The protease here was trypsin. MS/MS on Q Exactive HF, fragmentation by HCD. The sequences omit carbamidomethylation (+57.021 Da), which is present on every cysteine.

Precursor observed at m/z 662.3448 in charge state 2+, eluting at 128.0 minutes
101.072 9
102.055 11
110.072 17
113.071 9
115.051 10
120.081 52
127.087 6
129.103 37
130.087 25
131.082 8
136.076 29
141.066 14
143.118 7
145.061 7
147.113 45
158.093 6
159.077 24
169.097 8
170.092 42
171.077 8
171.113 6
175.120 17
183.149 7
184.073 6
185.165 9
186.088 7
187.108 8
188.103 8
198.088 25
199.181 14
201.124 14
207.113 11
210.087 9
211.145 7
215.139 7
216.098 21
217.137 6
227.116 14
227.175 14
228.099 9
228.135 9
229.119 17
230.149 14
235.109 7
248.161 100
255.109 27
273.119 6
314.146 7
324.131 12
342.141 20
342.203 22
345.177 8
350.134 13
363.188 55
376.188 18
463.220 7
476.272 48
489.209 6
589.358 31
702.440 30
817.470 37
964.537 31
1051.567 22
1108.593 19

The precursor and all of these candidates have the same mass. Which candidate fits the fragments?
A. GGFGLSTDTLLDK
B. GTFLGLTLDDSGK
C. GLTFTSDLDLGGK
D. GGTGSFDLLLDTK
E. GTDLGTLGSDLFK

D fits best. b and y ions with a match: 3 for A, 2 for B, 2 for C, 13 for D and 2 for E.

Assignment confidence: 0.99
Labelled peaks:
115.051	b2
120.081	F immonium
129.103	y1-H2O
130.087	y1-NH3
131.082	GT-CO internal
141.066	GT-H2O internal
145.061	GS internal
147.113	y1
159.077	GT internal
188.103	a3
198.088	b3-H2O
199.181	LL-CO internal
201.124	DL-CO internal
207.113	SF-CO internal
216.098	b3
227.175	LL internal
229.119	DL internal
230.149	y2-H2O
235.109	SF internal
248.161	y2
255.109	b4-H2O
273.119	b4
342.141	b5-H2O
342.203	DLL internal
345.177	y3-H2O
350.134	SFD internal
363.188	y3
376.188	FDL internal
463.220	SFDL internal
476.272	y4
489.209	b6-H2O
589.358	y5
702.440	y6
817.470	y7
964.537	y8
1051.567	y9
1108.593	y10